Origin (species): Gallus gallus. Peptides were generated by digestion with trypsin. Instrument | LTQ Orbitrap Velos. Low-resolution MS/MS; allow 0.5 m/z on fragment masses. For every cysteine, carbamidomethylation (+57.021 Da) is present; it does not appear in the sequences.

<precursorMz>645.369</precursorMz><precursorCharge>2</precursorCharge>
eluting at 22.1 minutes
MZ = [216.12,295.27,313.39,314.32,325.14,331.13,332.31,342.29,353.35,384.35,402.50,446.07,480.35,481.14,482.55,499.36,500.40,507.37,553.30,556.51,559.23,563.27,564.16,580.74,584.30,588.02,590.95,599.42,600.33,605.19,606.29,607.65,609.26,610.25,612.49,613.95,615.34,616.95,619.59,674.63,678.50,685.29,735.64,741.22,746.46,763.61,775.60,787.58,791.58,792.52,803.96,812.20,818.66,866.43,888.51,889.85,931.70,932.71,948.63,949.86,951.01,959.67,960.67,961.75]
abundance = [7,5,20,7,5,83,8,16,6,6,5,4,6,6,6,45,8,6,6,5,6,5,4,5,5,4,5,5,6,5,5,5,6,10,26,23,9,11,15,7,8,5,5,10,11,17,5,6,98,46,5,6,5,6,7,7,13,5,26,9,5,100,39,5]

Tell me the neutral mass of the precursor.
The calculation (m/z − 1.00728) × 2 returns 1288.723 Da.

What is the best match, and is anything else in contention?
1) GQRPPAALPAPSK (99%)

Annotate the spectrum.
313.39: y3-H2O; 331.13: y3; 342.29: b3; 384.35: y4-H2O; 499.36: y5; 500.40: y5 iso1; 612.49: y6; 616.95: y12++; 678.50: b7; 791.58: b8; 792.52: b8 iso1; 888.51: b9; 931.70: y10-NH3 or a10; 948.63: y10; 959.67: b10; 960.67: b10 iso1

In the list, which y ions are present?
y3, y5, y6, y10 and y12.

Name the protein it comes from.
WAP four-disulfide core domain 2 (WFDC2, A0A8V0YTD7), residues 46 to 58.

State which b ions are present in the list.
b3, b7, b8, b9 and b10.